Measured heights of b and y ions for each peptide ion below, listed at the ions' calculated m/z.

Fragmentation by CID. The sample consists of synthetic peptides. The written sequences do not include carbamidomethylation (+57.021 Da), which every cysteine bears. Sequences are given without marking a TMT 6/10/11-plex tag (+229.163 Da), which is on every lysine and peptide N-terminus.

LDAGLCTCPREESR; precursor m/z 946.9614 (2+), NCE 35
(1718.804, 3) (b13+)
(1631.772, 9) (b12+)
(1502.729, 3) (b11+)
(1435.642, 15) (y12+)
(1373.687, 2) (b10+)
(1364.604, 1) (y11+)
(1307.583, 1) (y10+)
(1120.533, 7) (b8+)
(1034.468, 2) (y8+)
(960.502, 2) (b7+)
(933.421, 2) (y7+)
(859.455, 17) (b6+)
(816.390, 17) (b12++)
(775.838, 8) (y13++)
(773.390, 5) (y6+)
(751.868, 1) (b11++)
(718.324, 100) (y12++)
(699.424, 5) (b5+)
(687.347, 15) (b10++)
(682.806, 2) (y11++)
(586.340, 4) (b4+)
(529.318, 3) (b3+)
(520.236, 3) (y4+)
(458.281, 28) (b2+)
(391.194, 4) (y3+)
(343.254, 4) (b1+)

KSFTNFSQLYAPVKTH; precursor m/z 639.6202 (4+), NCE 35
(1044.604, 5) (y7+)
(971.546, 1) (b13++)
(881.541, 14) (y6+)
(873.485, 51) (b11++)
(867.972, 1) (y13++)
(837.966, 43) (b10++)
(810.503, 48) (y5+)
(800.801, 28) (b15+++)
(767.119, 10) (b14+++)
(760.427, 1) (y11++)
(756.435, 100) (b9++)
(713.451, 3) (y4+)
(699.893, 81) (b8++)
(686.893, 2) (y10++)
(614.382, 8) (y3+)
(592.347, 17) (b6++)
(587.428, 1) (b1+)
(579.348, 2) (y8++)
(578.984, 2) (y13+++)
(545.302, 2) (y12+++)
(522.806, 2) (y7++)
(518.813, 10) (b5++)
(461.792, 2) (b4++)
(441.274, 9) (y6++)
(411.268, 2) (b3++)
(405.755, 35) (y5++)
(337.734, 2) (b2++)
(307.695, 2) (y3++)
(257.124, 2) (y2+)

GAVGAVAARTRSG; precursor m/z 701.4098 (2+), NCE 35
(1115.628, 4) (y12+)
(1083.647, 4) (b10+)
(1044.591, 6) (y11+)
(982.600, 13) (b9+)
(945.522, 17) (y10+)
(888.501, 6) (y9+)
(826.498, 15) (b8+)
(817.464, 6) (y8+)
(755.461, 19) (b7+)
(718.395, 6) (y7+)
(684.424, 100) (b6+)
(663.894, 38) (b12++)
(647.358, 9) (y6+)
(620.378, 72) (b11++)
(585.356, 25) (b5+)
(576.321, 6) (y5+)
(558.318, 8) (y12++)
(542.327, 17) (b10++)
(522.799, 6) (y11++)
(514.319, 21) (b4+)
(491.803, 9) (b9++)
(473.265, 2) (y10++)
(457.297, 28) (b3+)
(420.220, 11) (y4+)
(359.701, 4) (y7++)
(358.229, 26) (b2+)
(324.183, 4) (y6++)
(319.172, 6) (y3+)
(287.192, 11) (b1+)

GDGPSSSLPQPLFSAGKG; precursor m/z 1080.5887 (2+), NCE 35
(1873.986, 1) (y17+)
(1758.959, 57) (y16+)
(1727.880, 3) (b16+)
(1701.937, 5) (y15+)
(1670.859, 8) (b15+)
(1604.885, 2) (y14+)
(1599.822, 6) (b14+)
(1517.853, 7) (y13+)
(1512.790, 16) (b13+)
(1430.820, 10) (y12+)
(1365.721, 11) (b12+)
(1343.788, 14) (y11+)
(1252.637, 1) (b11+)
(1230.704, 100) (y10+)
(1155.584, 45) (b10+)
(1133.652, 2) (y9+)
(1043.073, 47) (b17++)
(1027.526, 15) (b9+)
(1005.593, 60) (y8+)
(937.497, 1) (y17++)
(930.473, 64) (b8+)
(908.540, 5) (y7+)
(879.983, 3) (y16++)
(851.472, 2) (y15++)
(817.389, 24) (b7+)
(795.456, 17) (y6+)
(730.357, 8) (b6+)
(715.914, 2) (y12++)
(648.388, 19) (y5+)
(643.325, 5) (b5+)
(615.856, 2) (y10++)
(561.356, 7) (y4+)
(556.293, 1) (b4+)
(490.319, 11) (y3+)
(459.240, 5) (b3+)
(433.297, 2) (y2+)
(402.219, 35) (b2+)

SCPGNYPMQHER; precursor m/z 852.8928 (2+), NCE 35
(1530.667, 27) (b11+)
(1401.624, 8) (b10+)
(1388.583, 15) (y11+)
(1264.565, 32) (b9+)
(1228.553, 100) (y10+)
(1136.507, 12) (b8+)
(1131.500, 3) (y9+)
(1074.479, 9) (y8+)
(1005.466, 4) (b7+)
(960.436, 36) (y7+)
(908.413, 65) (b6+)
(797.372, 71) (y6+)
(765.837, 32) (b11++)
(745.350, 43) (b5+)
(701.316, 16) (b10++)
(700.320, 8) (y5+)
(694.795, 11) (y11++)
(631.307, 6) (b4+)
(614.780, 6) (y10++)
(574.286, 4) (b3+)
(569.279, 8) (y4+)
(566.254, 1) (y9++)
(477.233, 57) (b2+)
(441.220, 11) (y3+)
(317.202, 19) (b1+)
(304.162, 9) (y2+)

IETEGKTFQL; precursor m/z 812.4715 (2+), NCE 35
(1364.783, 2) (b8+)
(1281.689, 14) (y9+)
(1217.714, 1) (b7+)
(1152.646, 13) (y8+)
(1116.667, 2) (b6+)
(1051.599, 6) (y7+)
(922.556, 17) (y6+)
(865.534, 2) (y5+)
(759.409, 4) (b5+)
(746.924, 100) (b9++)
(702.387, 16) (b4+)
(682.895, 25) (b8++)
(641.348, 3) (y9++)
(609.361, 17) (b7++)
(573.345, 7) (b3+)
(558.837, 12) (b6++)
(526.303, 4) (y7++)
(472.297, 12) (b2+)
(343.254, 7) (b1+)

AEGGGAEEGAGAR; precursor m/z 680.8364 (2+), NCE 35
(1186.554, 35) (b12+)
(1115.517, 14) (b11+)
(1060.465, 45) (y12+)
(1058.495, 29) (b10+)
(987.458, 15) (b9+)
(931.423, 100) (y11+)
(930.437, 96) (b8+)
(874.401, 16) (y10+)
(817.380, 10) (y9+)
(801.394, 83) (b7+)
(760.358, 4) (y8+)
(689.321, 4) (y7+)
(601.314, 20) (b5+)
(560.279, 66) (y6+)
(544.293, 13) (b4+)
(487.271, 12) (b3+)
(466.215, 5) (y11++)
(431.236, 89) (y5+)
(430.250, 52) (b2+)
(374.215, 4) (y4+)
(303.178, 2) (y3+)
(301.207, 23) (b1+)
(246.156, 2) (y2+)

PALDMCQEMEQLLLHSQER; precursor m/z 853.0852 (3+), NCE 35
(1901.937, 5) (b14+)
(1788.853, 4) (b13+)
(1675.769, 4) (b12+)
(1562.685, 5) (b11+)
(1512.748, 3) (y12+)
(1434.626, 16) (b10+)
(1383.705, 7) (y11+)
(1305.584, 18) (b9+)
(1252.664, 15) (y10+)
(1192.068, 33) (b18++)
(1174.543, 55) (b8+)
(1127.547, 8) (b17++)
(1123.622, 22) (y9+)
(1116.016, 4) (y18++)
(1080.498, 6) (y17++)
(1063.518, 21) (b16++)
(1045.501, 30) (b7+)
(1023.956, 5) (y16++)
(1020.002, 13) (b15++)
(995.563, 32) (y8+)
(966.442, 23) (y15++)
(917.442, 45) (b6+)
(900.922, 8) (y14++)
(882.479, 64) (y7+)
(820.907, 81) (y13++)
(769.395, 88) (y6+)
(757.412, 48) (b5+)
(756.877, 7) (y12++)
(692.356, 13) (y11++)
(656.311, 100) (y5+)
(626.371, 52) (b4+)
(562.315, 7) (y9++)
(519.252, 52) (y4+)
(511.344, 20) (b3+)
(498.285, 3) (y8++)
(441.743, 4) (y7++)
(432.220, 9) (y3+)
(398.260, 10) (b2+)
(385.201, 4) (y6++)
(328.659, 7) (y5++)
(304.162, 2) (y2+)

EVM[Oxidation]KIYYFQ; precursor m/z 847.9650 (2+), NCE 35
(1401.785, 4) (b7+)
(1336.717, 4) (y8+)
(1238.722, 5) (b6+)
(1237.649, 4) (y7+)
(1090.613, 6) (y6+)
(1075.659, 8) (b5+)
(962.575, 3) (b4+)
(774.930, 60) (b8++)
(733.356, 7) (y5+)
(701.396, 100) (b7++)
(668.862, 48) (y8++)
(620.271, 54) (y4+)
(619.328, 3) (y7++)
(605.317, 8) (b3+)
(538.333, 19) (b5++)
(481.791, 6) (b4++)
(458.281, 9) (b2+)
(457.208, 1) (y3+)
(359.213, 11) (b1+)
(294.145, 1) (y2+)

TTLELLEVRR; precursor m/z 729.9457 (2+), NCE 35
(1284.772, 100) (b9+)
(1128.674, 19) (y9+)
(1029.603, 54) (b7+)
(1027.626, 3) (y8+)
(914.542, 3) (y7+)
(900.560, 15) (b6+)
(787.476, 15) (b5+)
(785.499, 18) (y6+)
(674.392, 37) (b4+)
(672.415, 7) (y5+)
(642.890, 41) (b9++)
(564.840, 3) (y9++)
(559.331, 4) (y4+)
(545.350, 5) (b3+)
(432.266, 5) (b2+)
(430.288, 22) (y3+)
(331.220, 6) (y2+)